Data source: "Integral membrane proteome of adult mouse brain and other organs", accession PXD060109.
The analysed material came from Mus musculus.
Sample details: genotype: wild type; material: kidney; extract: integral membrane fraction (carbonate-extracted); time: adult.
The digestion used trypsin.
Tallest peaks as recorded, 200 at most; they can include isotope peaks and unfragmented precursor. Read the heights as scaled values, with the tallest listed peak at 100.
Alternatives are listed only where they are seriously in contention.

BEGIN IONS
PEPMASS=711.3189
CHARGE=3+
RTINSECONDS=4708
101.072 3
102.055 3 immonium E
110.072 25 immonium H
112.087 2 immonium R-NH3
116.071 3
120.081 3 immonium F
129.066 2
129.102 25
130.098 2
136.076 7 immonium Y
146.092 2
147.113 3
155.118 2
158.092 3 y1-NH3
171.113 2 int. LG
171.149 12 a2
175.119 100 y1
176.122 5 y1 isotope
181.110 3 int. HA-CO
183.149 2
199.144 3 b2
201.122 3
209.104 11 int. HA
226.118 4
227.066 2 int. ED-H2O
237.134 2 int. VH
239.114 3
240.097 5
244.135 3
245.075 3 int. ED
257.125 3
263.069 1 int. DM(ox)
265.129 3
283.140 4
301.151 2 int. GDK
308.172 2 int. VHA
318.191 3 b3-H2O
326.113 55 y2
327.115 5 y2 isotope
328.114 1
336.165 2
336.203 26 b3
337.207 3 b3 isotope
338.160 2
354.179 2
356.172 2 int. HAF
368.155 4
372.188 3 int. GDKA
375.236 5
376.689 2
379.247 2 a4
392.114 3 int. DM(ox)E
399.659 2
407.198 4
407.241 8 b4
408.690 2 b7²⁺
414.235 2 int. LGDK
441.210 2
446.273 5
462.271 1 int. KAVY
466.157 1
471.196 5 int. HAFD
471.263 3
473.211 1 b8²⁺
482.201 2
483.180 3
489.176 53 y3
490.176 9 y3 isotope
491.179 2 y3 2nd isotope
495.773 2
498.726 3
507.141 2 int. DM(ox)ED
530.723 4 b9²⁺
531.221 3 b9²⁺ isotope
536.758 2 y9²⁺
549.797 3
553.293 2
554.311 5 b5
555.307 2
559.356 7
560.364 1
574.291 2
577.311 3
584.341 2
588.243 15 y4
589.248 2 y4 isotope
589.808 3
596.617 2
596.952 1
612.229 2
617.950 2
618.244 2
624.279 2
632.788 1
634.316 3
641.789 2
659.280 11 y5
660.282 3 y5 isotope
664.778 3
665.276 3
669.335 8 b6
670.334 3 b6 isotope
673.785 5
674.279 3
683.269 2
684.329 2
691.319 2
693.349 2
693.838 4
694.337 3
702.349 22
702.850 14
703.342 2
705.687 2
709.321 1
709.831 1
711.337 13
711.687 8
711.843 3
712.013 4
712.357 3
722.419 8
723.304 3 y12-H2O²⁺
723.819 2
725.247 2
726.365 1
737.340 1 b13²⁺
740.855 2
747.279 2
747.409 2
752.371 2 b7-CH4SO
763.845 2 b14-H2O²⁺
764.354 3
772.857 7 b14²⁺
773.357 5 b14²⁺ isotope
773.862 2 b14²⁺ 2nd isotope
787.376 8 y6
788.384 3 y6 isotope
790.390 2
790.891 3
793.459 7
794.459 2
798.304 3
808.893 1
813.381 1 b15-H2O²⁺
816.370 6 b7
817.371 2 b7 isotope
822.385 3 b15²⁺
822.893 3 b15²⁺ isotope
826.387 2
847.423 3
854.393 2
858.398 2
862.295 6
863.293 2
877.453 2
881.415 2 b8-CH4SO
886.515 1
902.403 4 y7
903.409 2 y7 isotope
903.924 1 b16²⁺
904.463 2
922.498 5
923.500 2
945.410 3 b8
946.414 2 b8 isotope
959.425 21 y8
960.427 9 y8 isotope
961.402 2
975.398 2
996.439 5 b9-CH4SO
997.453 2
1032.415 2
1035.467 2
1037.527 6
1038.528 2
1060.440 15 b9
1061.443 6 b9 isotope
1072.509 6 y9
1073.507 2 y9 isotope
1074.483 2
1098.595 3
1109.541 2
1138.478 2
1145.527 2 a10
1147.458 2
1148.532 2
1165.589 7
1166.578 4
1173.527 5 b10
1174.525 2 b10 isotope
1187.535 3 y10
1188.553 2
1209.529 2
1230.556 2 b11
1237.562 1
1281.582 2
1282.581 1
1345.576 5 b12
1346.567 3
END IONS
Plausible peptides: {"VVHAFDM(ox)EDLGDKAVYC(triox)R": "strong"}
Mods: oxidation on M7 and trioxidation on C17; Molecular formula: C90H138N24O32S2; Monoisotopic mass: 2130.9350 Da; Explained intensity: 61%; Backbone bonds with an ion: 16 of 17; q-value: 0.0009; Neutral mass: 2130.935 Da; Order taken from the database: none